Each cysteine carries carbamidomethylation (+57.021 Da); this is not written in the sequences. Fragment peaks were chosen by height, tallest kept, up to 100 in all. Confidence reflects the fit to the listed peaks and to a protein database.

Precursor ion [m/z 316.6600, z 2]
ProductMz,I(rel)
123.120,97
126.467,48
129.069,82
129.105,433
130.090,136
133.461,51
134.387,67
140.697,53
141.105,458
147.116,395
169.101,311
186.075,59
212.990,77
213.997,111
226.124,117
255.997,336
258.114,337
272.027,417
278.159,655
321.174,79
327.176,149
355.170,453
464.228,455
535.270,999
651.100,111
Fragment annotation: no assignments
Top candidate: PAGEMK (confidence 60%)
Measured neutral mass: 631.305 Da

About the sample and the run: This sample is of Homo sapiens origin. Fragmentation type: HCD.